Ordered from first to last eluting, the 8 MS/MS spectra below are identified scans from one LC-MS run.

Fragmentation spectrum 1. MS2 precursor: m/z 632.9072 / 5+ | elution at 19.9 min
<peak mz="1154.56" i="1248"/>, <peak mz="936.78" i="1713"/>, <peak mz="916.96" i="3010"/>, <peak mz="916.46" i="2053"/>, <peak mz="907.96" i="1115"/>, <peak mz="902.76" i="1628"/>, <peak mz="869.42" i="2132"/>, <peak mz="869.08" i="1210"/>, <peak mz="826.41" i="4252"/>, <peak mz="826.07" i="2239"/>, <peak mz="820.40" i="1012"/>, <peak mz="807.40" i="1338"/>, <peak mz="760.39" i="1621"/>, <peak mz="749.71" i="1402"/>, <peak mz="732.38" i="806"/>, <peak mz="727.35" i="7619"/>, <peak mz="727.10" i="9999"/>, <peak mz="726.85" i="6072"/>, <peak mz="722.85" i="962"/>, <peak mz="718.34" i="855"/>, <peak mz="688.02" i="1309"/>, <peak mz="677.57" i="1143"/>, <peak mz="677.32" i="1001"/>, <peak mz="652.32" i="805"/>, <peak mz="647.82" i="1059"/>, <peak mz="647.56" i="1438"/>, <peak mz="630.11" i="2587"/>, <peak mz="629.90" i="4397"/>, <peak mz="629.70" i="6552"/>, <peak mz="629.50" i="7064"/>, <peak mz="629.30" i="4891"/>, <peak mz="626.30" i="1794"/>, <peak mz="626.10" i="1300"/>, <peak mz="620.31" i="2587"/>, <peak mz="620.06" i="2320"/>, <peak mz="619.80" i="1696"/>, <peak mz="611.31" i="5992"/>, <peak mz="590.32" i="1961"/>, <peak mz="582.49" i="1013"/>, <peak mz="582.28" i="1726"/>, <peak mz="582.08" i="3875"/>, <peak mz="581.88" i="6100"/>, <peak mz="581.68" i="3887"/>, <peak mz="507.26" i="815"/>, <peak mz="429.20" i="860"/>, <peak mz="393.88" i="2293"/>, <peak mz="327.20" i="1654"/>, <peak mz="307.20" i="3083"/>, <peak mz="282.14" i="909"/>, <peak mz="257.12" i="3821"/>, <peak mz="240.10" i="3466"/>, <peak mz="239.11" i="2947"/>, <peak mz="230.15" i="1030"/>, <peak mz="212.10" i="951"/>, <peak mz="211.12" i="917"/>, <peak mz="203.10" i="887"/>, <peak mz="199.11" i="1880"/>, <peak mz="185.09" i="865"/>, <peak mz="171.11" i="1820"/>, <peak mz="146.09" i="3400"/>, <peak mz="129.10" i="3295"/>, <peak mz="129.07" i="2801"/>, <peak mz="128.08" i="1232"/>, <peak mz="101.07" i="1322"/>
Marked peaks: y5++ at 327.20, y10++ at 590.32, y10+++ at 393.88, y11++ +D at 647.82, y14++ +GPA at 760.39, y14+++ at 507.26, y17++ +PSQ at 916.46, y17+++ at 611.31, y21+++ at 749.71, y24+++ +GGD at 826.07, y25+++ +E at 869.08, y26+++ +T at 902.76, y28^5 +PT at 581.68, b2 +QQ at 257.12, y17-NH3++ at 907.96, b2-H2O at 239.11, b2-NH3 at 240.10, a1 at 101.07, precursor-H2O^5 at 629.30, precursor-NH3^5 at 629.50, int. PTTE at 429.20, y28^5 isotope at 581.88, y28^5 2nd isotope at 582.08, y28^5 3rd isotope at 582.28, precursor-NH3^5 isotope at 629.70, precursor-NH3^5 2nd isotope at 629.90, precursor-NH3^5 3rd isotope at 630.11, y24+++ isotope at 826.41, y25+++ isotope at 869.42, y17++ isotope at 916.96
Best candidate: QQPTTEGGDGETKPSQGPADGSRPEPQRPR
ID confidence: 90%
Chemical formula: C128H206N44O50
Taxon: Homo sapiens
Measured neutral mass: 3159.500 Da
Order not fixed by the main ion series: P3-T4, G7-D9, G10-K13, P14-Q16, G17-A19, G21-E25, P26-R30

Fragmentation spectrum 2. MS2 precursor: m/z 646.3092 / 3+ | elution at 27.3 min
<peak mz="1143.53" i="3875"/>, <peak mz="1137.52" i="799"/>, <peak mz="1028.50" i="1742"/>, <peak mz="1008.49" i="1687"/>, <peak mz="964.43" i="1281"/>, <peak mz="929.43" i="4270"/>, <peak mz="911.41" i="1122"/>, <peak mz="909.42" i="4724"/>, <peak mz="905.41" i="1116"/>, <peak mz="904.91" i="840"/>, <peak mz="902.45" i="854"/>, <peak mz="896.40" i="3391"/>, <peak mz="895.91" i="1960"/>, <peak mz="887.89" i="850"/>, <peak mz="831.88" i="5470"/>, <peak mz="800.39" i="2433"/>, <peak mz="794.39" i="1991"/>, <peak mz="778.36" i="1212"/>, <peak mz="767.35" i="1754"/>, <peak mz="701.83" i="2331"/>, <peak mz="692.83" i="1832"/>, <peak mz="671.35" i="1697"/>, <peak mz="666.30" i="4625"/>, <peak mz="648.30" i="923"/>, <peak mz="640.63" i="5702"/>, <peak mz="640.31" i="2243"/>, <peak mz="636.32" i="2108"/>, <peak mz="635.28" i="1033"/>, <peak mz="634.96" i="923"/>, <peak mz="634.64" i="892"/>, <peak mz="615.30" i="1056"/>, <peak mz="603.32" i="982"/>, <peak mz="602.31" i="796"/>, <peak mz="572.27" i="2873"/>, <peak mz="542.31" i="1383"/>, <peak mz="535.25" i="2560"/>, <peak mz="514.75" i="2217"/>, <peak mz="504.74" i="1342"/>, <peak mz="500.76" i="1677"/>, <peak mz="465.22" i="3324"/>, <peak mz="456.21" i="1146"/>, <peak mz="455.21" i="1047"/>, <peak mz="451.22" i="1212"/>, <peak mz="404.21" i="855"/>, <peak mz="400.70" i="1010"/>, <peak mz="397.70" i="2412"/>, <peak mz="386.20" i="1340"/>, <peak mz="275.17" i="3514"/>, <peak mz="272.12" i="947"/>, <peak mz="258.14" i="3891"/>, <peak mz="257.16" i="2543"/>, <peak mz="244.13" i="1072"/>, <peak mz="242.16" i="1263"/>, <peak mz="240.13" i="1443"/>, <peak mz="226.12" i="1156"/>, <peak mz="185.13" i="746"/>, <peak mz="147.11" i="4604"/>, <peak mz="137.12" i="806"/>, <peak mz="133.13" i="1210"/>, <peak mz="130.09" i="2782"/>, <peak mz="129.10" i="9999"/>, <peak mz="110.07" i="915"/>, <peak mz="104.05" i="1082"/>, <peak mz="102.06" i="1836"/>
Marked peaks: y1 +K at 147.11, y2 +Q at 275.17, y3 +E at 404.21, y4 +M at 535.25, y5 +M at 666.30, y6 +K at 794.39, y6++ at 397.70, y7 +D at 909.42, y7++ at 455.21, y8 +V at 1008.49, y8++ at 504.74, y9 +E at 1137.52, y14++ at 904.91, b4 at 542.31, b5 +E at 671.35, b6 +E at 800.39, b6++ at 400.70, b7 +E at 929.43, b7++ at 465.22, b8 +V at 1028.50, b8++ at 514.75, b9 +D at 1143.53, b9++ at 572.27, b10++ +K at 636.32, b11++ +M at 701.83, b12++ +M at 767.35, b13++ +E at 831.88, b14++ +Q at 895.91, y1-H2O at 129.10, y1-NH3 at 130.09, y2-H2O at 257.16, y2-NH3 at 258.14, y3-H2O at 386.20, y14-NH3++ at 896.40, b7-H2O at 911.41, b7-H2O++ at 456.21, b11-H2O++ at 692.83, precursor-H2O+++ at 640.31, precursor-NH3+++ at 640.63, int. DK at 244.13, imm E at 102.06, imm M at 104.05, y14++ isotope at 905.41
Best candidate: KRQEEEEVDKMMEQK
ID confidence: 99%
Chemical formula: C78H133N23O30S2
Taxon: Homo sapiens
Measured neutral mass: 1935.906 Da
Order not fixed by the main ion series: R2-E4

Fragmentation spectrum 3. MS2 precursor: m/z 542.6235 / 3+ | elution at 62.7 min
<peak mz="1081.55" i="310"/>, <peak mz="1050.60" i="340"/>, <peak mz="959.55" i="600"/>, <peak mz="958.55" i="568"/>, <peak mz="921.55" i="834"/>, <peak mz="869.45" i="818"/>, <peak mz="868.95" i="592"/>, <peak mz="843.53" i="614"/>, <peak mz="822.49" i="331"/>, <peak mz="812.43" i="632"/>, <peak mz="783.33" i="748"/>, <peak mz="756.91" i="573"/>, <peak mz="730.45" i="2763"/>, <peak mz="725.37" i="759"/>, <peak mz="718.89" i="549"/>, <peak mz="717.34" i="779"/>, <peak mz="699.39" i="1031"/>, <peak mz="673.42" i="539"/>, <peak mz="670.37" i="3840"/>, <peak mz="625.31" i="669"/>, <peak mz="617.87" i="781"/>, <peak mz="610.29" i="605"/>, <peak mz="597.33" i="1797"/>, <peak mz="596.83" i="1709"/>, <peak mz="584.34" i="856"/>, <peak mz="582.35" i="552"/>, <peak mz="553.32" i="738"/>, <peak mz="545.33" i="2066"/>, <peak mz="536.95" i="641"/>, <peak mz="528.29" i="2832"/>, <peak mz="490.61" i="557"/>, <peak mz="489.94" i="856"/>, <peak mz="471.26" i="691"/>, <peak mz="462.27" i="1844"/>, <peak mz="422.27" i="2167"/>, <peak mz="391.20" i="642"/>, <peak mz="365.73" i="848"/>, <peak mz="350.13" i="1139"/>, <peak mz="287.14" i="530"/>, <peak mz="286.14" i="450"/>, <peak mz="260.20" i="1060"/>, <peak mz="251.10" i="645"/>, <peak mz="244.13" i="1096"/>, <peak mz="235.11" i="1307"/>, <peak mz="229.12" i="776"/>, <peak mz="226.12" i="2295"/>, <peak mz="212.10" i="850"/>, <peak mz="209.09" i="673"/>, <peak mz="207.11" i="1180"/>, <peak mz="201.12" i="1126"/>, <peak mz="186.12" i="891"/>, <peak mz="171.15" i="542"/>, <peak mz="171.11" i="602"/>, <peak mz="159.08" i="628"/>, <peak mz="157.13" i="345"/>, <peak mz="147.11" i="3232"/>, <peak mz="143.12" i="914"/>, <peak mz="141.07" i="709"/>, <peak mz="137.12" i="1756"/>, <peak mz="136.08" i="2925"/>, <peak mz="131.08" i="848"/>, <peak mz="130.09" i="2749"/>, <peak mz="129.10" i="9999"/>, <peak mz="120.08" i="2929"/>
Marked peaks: y1 +K at 147.11, y2 +I at 260.20, y5 +GEV at 545.33, y6 +K at 673.42, y7 +G at 730.45, y7++ at 365.73, y8 +L at 843.53, y8++ at 422.27, y9 +D at 958.55, y10++ +F at 553.32, y11++ +S at 596.83, y12++ +F at 670.37, y13+++ +K at 489.94, b2 +[Carbamyl]-DK at 287.14, b6 at 783.33, y1-H2O at 129.10, y1-NH3 at 130.09, b3-NH3++ at 209.09, precursor-NH3+++ at 536.95, int. DLG at 286.14, int. SFD at 350.13, imm F at 120.08, y11++ isotope at 597.33, y9 isotope at 959.55
Best candidate: [Carbamyl]-DKFSFDLGKGEVIK
ID confidence: 99%
Chemical formula: C74H116N18O23
Taxon: Homo sapiens
Measured neutral mass: 1624.849 Da
Order not fixed by the main ion series: G10-V12

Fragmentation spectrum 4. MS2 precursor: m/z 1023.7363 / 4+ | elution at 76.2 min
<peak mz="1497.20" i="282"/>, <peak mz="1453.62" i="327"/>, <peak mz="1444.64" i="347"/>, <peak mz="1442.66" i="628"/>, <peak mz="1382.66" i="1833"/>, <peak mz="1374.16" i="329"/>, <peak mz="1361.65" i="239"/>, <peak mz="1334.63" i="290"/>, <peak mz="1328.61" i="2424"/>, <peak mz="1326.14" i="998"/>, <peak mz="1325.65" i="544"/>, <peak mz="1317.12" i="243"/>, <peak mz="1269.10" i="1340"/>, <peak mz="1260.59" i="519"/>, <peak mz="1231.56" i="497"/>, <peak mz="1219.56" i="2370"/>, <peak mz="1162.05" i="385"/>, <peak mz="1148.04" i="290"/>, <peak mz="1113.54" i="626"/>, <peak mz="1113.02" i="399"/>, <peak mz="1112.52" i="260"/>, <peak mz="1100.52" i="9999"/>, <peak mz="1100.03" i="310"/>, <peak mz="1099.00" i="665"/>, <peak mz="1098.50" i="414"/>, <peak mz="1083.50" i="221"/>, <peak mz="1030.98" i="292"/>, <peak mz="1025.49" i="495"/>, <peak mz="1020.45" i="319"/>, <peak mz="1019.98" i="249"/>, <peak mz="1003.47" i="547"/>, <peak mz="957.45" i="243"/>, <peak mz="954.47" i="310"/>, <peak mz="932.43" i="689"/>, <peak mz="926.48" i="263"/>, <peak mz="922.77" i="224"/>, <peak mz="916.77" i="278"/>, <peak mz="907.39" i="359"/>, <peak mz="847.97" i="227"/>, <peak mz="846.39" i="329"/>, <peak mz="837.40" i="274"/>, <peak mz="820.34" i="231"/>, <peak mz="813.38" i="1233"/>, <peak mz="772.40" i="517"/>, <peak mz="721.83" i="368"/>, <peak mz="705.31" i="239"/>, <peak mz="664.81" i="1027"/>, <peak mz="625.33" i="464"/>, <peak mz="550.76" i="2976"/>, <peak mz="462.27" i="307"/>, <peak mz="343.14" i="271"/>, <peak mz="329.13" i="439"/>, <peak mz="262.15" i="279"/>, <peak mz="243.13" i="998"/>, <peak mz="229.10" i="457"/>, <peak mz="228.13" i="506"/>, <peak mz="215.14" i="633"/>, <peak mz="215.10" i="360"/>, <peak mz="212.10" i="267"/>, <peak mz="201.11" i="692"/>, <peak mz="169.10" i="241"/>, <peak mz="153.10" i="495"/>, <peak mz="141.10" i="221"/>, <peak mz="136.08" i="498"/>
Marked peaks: y2 +SR at 262.15, y4 +TV at 462.27, y5 +Y at 625.33, y6 +F at 772.40, y7 +C[Carbamidomethyl] at 932.43, y8 +A at 1003.47, y9 +P at 1100.52, y9++ at 550.76, y10 +M at 1231.56, y11 +P at 1328.61, y11++ at 664.81, y12 +N at 1442.66, y12++ at 721.83, b2 +IE at 243.13, b12 at 1361.65, b18++ at 1030.98, b19++ +Y at 1112.52, b20++ +V at 1162.05, b21++ +D at 1219.56, b21+++ at 813.38, b22++ +V at 1269.10, b23++ +L at 1325.65, b24++ +N at 1382.66, b25+++ +P at 954.47, y9-NH3 at 1083.50, b9-H2O at 957.45, b22-NH3++ at 1260.59, b23-NH3++ at 1317.12, b24-NH3++ at 1374.16, a2 at 215.14, int. PA-CO at 141.10, int. PA at 169.10, int. PM-CO at 201.11, int. NP at 212.10, int. VD at 215.10, int. LN at 228.13, int. PM at 229.10, int. PAC[Carbamidomethyl] at 329.13, int. NPM at 343.14, int. PTEDYV at 705.31, imm Y at 136.08, b19++ isotope at 1113.02
Best candidate: IETEQSTSVEKEKEPTEDYVDVLNPMPAC[Carbamidomethyl]FYTVSR
ID confidence: 99%
Chemical formula: C177H275N43O64S2
Taxon: Homo sapiens
Measured neutral mass: 4090.916 Da
Order not fixed by the main ion series: I1-E2, T3-E12, K13-D18, T32-V33, S34-R35

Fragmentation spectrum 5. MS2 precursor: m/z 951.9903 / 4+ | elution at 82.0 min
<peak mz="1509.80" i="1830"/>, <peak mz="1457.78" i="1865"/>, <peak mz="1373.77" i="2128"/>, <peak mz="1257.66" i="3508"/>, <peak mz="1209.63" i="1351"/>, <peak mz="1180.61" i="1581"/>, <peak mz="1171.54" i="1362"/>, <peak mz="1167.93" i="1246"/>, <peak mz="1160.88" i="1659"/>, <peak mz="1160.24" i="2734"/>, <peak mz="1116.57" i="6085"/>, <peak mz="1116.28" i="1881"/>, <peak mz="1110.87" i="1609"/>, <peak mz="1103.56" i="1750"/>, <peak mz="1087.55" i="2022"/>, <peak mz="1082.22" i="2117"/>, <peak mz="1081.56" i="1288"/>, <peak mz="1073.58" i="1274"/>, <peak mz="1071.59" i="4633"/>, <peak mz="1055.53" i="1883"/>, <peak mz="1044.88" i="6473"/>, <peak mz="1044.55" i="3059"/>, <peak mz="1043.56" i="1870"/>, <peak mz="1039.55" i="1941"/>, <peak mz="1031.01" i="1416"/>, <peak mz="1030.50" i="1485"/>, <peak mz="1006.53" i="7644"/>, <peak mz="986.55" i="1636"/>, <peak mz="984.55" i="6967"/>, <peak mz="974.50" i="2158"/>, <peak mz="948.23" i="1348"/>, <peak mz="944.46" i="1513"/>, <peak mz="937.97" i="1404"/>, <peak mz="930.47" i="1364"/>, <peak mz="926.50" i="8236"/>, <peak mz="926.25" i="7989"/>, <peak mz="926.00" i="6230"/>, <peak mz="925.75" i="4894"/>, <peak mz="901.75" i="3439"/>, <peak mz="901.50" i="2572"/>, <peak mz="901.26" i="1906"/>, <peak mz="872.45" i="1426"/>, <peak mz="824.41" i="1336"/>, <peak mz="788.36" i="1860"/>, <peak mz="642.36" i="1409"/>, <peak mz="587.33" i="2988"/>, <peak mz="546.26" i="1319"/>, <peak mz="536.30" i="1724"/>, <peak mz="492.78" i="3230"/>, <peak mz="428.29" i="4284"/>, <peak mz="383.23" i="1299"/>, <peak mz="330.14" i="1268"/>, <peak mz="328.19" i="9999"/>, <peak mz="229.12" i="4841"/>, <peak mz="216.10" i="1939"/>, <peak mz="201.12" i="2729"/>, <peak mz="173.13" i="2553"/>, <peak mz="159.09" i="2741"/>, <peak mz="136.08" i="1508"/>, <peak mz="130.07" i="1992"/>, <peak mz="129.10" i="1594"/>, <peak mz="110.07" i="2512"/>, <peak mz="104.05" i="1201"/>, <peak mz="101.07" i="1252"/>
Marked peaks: y4 at 428.29, y9 at 984.55, y9++ at 492.78, y10 +S at 1071.59, y10++ at 536.30, y11 +W at 1257.66, y13 +SL at 1457.78, y20++ at 1055.53, y22++ +HL at 1180.61, y28+++ at 1006.53, y29+++ +N at 1044.55, b2 +LD at 229.12, b3 +V at 328.19, b5 +MS at 546.26, b7 +QN at 788.36, y1-H2O at 129.10, a2 at 201.12, int. SQ at 216.10, int. SQN at 330.14, imm Q at 101.07, imm M at 104.05, imm H at 110.07, imm Y at 136.08, imm W at 159.09, y29+++ isotope at 1044.88
Best candidate: LDVMSQNPYNAVIHLGHSNGTVSLWSPAMKEPLAK
ID confidence: 90%
Chemical formula: C169H266N46O50S2
Taxon: Homo sapiens
Measured neutral mass: 3803.932 Da
Order not fixed by the main ion series: L1-D2, M4-S5, P8-I13, H14-L15, G16-V22, S23-L24, P27-E31, P32-K35

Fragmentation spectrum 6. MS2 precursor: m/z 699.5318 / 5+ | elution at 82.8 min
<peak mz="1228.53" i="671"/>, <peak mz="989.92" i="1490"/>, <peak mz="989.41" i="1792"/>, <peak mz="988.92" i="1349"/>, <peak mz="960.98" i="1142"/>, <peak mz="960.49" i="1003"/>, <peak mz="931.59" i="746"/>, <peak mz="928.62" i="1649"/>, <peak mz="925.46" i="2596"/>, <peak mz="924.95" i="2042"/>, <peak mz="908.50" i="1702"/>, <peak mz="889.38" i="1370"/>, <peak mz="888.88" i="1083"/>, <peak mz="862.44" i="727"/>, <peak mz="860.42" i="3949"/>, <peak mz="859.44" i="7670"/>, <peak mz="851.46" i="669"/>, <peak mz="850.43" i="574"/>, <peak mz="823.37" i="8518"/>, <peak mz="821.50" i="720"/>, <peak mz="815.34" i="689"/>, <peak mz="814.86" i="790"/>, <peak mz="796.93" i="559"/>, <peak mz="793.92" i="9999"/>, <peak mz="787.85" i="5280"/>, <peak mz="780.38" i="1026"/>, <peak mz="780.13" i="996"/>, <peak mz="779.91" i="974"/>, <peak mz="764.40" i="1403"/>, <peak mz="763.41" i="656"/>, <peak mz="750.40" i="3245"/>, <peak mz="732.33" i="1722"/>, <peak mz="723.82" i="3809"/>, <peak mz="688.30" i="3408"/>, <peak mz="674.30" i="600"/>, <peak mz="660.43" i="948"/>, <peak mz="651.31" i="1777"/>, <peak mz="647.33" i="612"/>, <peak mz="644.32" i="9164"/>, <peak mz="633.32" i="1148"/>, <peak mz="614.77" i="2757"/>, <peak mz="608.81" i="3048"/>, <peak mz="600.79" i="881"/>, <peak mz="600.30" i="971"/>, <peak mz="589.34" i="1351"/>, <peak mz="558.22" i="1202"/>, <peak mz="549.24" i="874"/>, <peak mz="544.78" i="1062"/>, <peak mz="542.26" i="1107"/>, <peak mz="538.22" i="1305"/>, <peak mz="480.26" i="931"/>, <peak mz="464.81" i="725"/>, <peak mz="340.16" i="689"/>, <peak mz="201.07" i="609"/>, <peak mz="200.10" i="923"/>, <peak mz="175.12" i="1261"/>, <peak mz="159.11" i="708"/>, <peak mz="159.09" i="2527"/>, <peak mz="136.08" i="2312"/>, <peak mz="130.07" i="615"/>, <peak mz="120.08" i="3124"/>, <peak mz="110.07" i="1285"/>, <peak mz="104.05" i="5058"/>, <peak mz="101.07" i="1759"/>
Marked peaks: y1 +R at 175.12, y9++ at 480.26, y10++ +E at 544.78, y11++ +Q at 608.81, y12++ +A at 644.32, y14++ +VL at 750.40, y15++ +S at 793.92, y16++ +M at 859.44, y17++ +M at 924.95, b9++ at 558.22, b10 +L at 1228.53, b10++ at 614.77, b11++ +F at 688.30, b12++ +A at 723.82, b13++ +Q at 787.85, b14++ +A at 823.37, b14+++ at 549.24, y11-NH3++ at 600.30, y16-H2O++ at 850.43, b14-NH3++ at 814.86, b17-H2O++ at 988.92, b17-NH3++ at 989.41, int. AQ at 200.10, imm Q at 101.07, imm M at 104.05, imm H at 110.07, imm F at 120.08, imm Y at 136.08, y17++ isotope at 925.46
Best candidate: MVC[Carbamidomethyl]HGEHTYLFAQAMMSVLAQEEQGGSAVRR
ID confidence: 90%
Chemical formula: C147H233N45O46S4
Taxon: Homo sapiens
Measured neutral mass: 3492.623 Da
Order not fixed by the main ion series: M1-Y9, V18-L19, E23-R30

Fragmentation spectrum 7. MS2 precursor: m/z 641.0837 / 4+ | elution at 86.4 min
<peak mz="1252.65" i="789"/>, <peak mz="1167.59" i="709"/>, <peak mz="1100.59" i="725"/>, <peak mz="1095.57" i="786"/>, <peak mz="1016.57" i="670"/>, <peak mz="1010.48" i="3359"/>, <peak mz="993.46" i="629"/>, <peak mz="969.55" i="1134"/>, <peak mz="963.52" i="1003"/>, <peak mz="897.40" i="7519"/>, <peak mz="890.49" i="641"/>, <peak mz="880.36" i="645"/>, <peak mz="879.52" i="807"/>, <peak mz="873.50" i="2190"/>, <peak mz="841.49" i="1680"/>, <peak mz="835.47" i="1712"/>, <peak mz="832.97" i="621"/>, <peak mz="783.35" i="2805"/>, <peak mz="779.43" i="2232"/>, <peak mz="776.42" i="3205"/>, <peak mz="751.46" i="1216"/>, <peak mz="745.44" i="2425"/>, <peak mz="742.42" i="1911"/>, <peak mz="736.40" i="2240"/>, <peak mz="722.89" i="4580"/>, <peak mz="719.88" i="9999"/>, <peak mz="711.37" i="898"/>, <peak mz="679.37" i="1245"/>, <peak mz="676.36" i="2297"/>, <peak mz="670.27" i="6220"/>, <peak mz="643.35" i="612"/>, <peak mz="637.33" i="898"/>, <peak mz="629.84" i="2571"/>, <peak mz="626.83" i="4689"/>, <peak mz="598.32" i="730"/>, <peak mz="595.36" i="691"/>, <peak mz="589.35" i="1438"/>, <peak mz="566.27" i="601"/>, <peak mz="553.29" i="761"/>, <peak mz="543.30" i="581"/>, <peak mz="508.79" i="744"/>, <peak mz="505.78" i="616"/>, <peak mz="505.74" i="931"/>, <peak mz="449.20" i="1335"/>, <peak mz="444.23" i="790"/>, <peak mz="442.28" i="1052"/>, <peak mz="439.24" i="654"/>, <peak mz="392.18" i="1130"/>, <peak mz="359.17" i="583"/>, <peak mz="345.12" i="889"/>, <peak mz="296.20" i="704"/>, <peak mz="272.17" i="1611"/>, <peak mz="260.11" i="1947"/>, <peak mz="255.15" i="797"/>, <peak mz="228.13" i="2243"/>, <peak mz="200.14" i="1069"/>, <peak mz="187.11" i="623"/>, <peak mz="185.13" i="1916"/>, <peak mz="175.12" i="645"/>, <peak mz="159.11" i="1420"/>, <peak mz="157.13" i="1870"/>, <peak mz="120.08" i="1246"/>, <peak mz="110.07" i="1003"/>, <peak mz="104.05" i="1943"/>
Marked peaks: y1 +R at 175.12, y2 +P at 272.17, y4 +GL at 442.28, y5 +F at 589.35, y7 +GV at 745.44, y8 +Q at 873.50, y9++ +H at 505.78, y11++ +GQ at 598.32, y12 +G at 1252.65, y12++ at 626.83, y13++ +V at 676.36, y14++ +S at 719.88, y15++ +I at 776.42, y16++ +L at 832.97, b3 +C[Carbamidomethyl]PS at 345.12, b6 +PPM at 670.27, b7 +I at 783.35, b8 +N at 897.40, b9 +L at 1010.48, y2-NH3 at 255.15, y14-NH3++ at 711.37, y21-NH3++ at 1100.59, b8-NH3 at 880.36, b9-NH3 at 993.46, int. SV-CO at 159.11, int. SV at 187.11, int. IN-CO at 200.14, int. IN at 228.13, int. MIN at 359.17, int. PPMI at 439.24, imm M at 104.05, imm H at 110.07, imm F at 120.08
Best candidate: C[Carbamidomethyl]PSPPMINLISVGGQHQGVFGLPR
ID confidence: 98%
Chemical formula: C113H181N33O31S2
Taxon: Homo sapiens
Measured neutral mass: 2560.306 Da
Order not fixed by the main ion series: C1-S3, P4-M6, G14-Q15, G18-V19, G21-L22

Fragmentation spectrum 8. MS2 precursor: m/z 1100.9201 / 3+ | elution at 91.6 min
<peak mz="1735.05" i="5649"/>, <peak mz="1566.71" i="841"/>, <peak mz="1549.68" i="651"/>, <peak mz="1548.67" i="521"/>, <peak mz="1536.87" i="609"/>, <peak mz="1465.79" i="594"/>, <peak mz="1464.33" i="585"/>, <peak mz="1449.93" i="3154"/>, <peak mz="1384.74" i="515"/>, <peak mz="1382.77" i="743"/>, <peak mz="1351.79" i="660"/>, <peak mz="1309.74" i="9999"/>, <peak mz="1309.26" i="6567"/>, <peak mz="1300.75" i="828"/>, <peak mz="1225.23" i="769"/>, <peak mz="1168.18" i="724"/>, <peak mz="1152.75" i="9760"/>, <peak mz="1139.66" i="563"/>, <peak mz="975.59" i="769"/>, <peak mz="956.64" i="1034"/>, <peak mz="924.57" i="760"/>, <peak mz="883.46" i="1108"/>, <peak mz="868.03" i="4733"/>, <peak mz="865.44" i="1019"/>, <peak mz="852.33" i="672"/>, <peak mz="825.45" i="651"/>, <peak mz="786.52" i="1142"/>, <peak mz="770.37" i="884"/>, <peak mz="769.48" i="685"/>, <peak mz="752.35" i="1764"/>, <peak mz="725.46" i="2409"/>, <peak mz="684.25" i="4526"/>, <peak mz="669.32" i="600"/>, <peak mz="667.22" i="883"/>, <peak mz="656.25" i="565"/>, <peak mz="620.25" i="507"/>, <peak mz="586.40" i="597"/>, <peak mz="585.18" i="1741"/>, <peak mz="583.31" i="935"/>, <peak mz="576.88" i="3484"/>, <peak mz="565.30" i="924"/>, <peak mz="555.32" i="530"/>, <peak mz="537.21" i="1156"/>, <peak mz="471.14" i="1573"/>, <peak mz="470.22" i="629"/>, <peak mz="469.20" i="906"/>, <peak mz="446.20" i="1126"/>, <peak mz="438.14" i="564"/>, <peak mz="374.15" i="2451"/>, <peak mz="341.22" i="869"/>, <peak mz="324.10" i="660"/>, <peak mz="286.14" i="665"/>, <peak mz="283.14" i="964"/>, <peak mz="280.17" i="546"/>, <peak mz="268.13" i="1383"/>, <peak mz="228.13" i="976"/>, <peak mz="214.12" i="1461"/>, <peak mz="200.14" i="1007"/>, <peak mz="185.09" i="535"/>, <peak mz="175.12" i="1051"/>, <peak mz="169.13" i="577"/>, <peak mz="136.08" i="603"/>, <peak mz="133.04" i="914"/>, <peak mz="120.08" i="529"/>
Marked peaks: y1 +R at 175.12, y5 at 586.40, y7 +SL at 786.52, y9 +GI at 956.64, y11 +PV at 1152.75, y11++ at 576.88, y14 +PSI at 1449.93, y14++ at 725.46, y17 +PTS at 1735.05, y17++ at 868.03, y18++ +L at 924.57, y22++ at 1139.66, y23++ +G at 1168.18, y24++ +N at 1225.23, y26++ +PA at 1309.26, y27++ +M[Oxidation] at 1382.77, b2 +VN at 214.12, b3 +C[Carbamidomethyl] at 374.15, b4 +Y at 537.21, b5 +M[Oxidation] at 684.25, b7 +PA at 852.33, b14 at 1566.71, y3-NH3++ at 200.14, y7-NH3 at 769.48, y26-NH3++ at 1300.75, b5-CH4SO at 620.25, b5-NH3 at 667.22, b14-H2O at 1548.67, b14-NH3 at 1549.68, int. SP at 185.09, int. PTS-H2O at 268.13, int. PAN at 283.14, int. PTS at 286.14, int. C[Carbamidomethyl]Y at 324.10, int. NC[Carbamidomethyl]Y at 438.14, int. PANGE at 469.20, int. C[Carbamidomethyl]YM[Oxidation] at 471.14, int. PTSPSI at 583.31, int. NC[Carbamidomethyl]YM[Oxidation] at 585.18, imm C(cam) at 133.04, imm Y at 136.08
Best candidate: VNC[Carbamidomethyl]YM[Oxidation]PANGETVTLPTSPSIPVGISLGLLKR
ID confidence: 99%
Chemical formula: C145H242N38O45S2
Taxon: Homo sapiens
Measured neutral mass: 3299.738 Da
Order not fixed by the main ion series: V1-N2, P6-A7, E10-T13, P15-S17, P18-I20, P21-V22, G23-I24, S25-L26, G27-K30

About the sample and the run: Sampled organism(s): Homo sapiens. Sample conditions: extract: whole proteome; method: triplex SILAC (light/medium/heavy), basic reversed-phase fractionation, Q Exactive; silac mix: light DMSO, medium lenalidomide 1 uM, heavy lenalidomide 10 uM; fraction: 07. The protease used was trypsin. Fragmentation | HCD.